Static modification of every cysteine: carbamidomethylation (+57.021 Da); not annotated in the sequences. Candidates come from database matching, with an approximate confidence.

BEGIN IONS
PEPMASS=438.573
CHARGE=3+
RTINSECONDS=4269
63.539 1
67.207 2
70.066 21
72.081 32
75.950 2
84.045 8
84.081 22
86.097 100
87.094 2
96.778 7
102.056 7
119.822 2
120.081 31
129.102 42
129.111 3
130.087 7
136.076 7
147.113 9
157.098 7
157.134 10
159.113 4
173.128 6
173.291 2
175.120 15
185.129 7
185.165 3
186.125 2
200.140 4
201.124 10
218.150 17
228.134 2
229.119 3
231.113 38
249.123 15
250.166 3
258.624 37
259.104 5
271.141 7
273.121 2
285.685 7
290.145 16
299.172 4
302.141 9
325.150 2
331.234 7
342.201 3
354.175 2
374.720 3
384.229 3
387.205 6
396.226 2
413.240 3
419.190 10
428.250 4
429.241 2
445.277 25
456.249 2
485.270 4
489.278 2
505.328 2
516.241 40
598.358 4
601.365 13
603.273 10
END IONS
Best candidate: GKDLLALSPEDR
Est. probability: 99%
Mods: none
Molecular formula: C56H96N16O20
Share of listed intensity explained: 45%
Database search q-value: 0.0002
Source protein: Probable ATP-dependent transporter SufC (sufC, P77499)
Residues: 64-75
Protein's organism: Escherichia coli
Neutral mass: 1312.697 Da
Residues the ladder does not order: G1-K2, D3-A6
Marked peaks:
m/z 86.097: imm(L/I)
m/z 516.241: y4+
m/z 258.624: y4++
m/z 84.081: imm(K-NH3)
m/z 70.066: imm(P)
m/z 290.145: y2+
m/z 175.120: y1+
m/z 603.273: y5+
m/z 419.190: y3+
m/z 302.141: y5++
m/z 84.045: imm(E-H2O)
m/z 102.056: imm(E)
m/z 598.358: b6+
m/z 413.240: int. DLLA
m/z 342.201: int. DLL
m/z 273.121: y2-NH3+
m/z 186.125: b2+
m/z 396.226: b4-H2O+

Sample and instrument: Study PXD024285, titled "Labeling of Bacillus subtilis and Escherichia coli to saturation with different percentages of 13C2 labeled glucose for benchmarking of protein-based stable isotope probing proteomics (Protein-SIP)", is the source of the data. Species in the dataset: Escherichia coli and Bacillus subtilis subsp. subtilis 6051-HGW. Sample conditions: strain: K12; material: cells; medium: M9 minimal medium with glucose; treatment: glucose-2-13C labeling; dose: 0% 13C2 glucose (natural abundance). For digestion, trypsin was used. Acquisition: HCD on Q Exactive Plus.